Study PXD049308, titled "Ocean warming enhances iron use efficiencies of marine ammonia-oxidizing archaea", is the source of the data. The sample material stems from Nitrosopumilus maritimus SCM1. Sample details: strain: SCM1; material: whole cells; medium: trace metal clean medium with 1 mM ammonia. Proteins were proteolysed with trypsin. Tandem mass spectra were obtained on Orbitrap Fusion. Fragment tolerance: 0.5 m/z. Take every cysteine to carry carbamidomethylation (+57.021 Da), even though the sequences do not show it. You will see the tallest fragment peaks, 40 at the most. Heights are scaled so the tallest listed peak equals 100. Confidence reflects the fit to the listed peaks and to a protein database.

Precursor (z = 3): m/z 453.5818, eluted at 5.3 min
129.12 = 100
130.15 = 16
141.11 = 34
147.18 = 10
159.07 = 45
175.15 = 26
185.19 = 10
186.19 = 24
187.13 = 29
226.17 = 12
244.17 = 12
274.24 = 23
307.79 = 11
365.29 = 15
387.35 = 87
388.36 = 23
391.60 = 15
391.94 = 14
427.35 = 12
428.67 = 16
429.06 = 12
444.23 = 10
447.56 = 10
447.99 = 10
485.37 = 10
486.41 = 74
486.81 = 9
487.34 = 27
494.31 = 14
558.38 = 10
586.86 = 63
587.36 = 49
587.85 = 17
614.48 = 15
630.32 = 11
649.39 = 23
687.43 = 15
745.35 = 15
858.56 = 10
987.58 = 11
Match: GEGKEEDKVIVR
Confidence: 0.99
Modified residues: none
Molecular formula: C57H99N17O21
Precursor mass error: +2.5 ppm
Share of listed intensity explained: 58%
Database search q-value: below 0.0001
Protein: Arginine--tRNA ligase (argS, A9A493)
Position in protein: 302-313
Species: Nitrosopumilus maritimus
Neutral mass: 1357.724 Da
Labelled peaks: a2 = 159.07; y1 = 175.15; b2 = 187.13; b3-H2O = 226.17; b3 = 244.17; y2 = 274.24; y5^2+ = 307.79; y6^2+ = 365.29; y3 = 387.35; y3 isotope = 388.36; y10^3+ = 391.94; precursor-H2O^3+ = 447.99; y8-H2O^2+ = 485.37; y4 = 486.41; b9^2+ = 486.81; y8^2+ = 494.31; y9^2+ = 558.38; y10^2+ = 586.86; y5 = 614.48; b6 = 630.32; b7 = 745.35; y7 = 858.56; y8 = 987.58